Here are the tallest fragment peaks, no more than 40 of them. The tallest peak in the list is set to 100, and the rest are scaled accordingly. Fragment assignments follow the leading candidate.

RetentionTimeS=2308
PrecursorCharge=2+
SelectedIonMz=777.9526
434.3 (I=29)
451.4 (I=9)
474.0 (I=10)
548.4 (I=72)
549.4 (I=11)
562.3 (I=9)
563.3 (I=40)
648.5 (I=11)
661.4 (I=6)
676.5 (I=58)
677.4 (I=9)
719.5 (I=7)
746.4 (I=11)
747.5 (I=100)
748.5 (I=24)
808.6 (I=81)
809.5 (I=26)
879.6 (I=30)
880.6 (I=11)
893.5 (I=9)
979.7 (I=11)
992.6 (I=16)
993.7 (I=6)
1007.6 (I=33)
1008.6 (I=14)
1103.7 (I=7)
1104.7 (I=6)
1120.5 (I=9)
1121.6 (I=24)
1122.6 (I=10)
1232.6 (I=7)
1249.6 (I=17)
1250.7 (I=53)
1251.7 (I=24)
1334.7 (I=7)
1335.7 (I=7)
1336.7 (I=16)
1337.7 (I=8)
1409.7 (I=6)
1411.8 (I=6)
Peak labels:
434.3 → b1
451.4 → y1
548.4 → y2
549.4 → y2 M+1
563.3 → b2
648.5 → a3
676.5 → b3
677.4 → b3 M+1
719.5 → a4
747.5 → b4
748.5 → b4 M+1
808.6 → y4
809.5 → y4 M+1
879.6 → y5
880.6 → y5 M+1
992.6 → y6
993.7 → y6 M+1
1007.6 → b6
1008.6 → b6 M+1
1103.7 → y7-H2O
1121.6 → y7
1122.6 → y7 M+1
What it could be:
1. (+304.21)-EELAPYPK(+304.21) (prob. 0.99)
Modifications: an iTRAQ 8-plex tag on the N-terminus and an iTRAQ 8-plex tag on K8
Molecular formula: C58[13C]14H115N15[15N]2O20
Calculated mass: 1553.8915 Da
Matched intensity: 74%
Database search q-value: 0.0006
Protein match: Polyglutamine-binding protein 1 (Pqbp1, Q6PCT5)
Precursor neutral mass: 1553.891 Da
Residues the ladder does not order: P5-Y6

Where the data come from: The biological material was derived from Rattus rattus. Experimental condition: material: INS-1E insulinoma cells; strain: INS-1E. The digestion used trypsin. The spectra come from LTQ Orbitrap Velos, and fragmentation was by CID. Fragment masses are of low resolution, good to about 0.5 m/z.